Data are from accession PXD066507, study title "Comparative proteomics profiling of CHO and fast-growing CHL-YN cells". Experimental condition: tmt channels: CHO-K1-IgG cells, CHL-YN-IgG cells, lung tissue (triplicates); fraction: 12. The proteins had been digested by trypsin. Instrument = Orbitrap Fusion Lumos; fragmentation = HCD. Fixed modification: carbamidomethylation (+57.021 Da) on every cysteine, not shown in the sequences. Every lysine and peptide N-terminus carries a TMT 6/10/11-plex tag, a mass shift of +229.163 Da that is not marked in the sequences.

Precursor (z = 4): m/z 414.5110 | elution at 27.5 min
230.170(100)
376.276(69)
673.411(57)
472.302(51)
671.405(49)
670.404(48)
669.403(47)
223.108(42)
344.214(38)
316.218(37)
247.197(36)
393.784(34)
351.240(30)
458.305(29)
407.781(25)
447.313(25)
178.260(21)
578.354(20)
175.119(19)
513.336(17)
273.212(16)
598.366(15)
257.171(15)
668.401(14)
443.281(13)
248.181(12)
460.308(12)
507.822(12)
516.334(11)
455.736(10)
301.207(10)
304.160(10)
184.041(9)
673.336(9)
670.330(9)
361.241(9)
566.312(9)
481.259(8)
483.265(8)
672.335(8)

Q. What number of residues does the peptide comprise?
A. It has 8 residues.

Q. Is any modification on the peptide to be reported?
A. No modification to report.

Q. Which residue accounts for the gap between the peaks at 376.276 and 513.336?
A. Taking the difference yields 137.060, in agreement with histidine (H), residue mass 137.059.

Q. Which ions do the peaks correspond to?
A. 230.170 intact tag, 376.276 y1, 472.302 b4 2+, 351.240 b2 2+, 407.781 b3 2+, 513.336 y2, 257.171 y2 2+, 507.822 b5 2+

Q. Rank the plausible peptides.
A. KNLEAQHK [99%]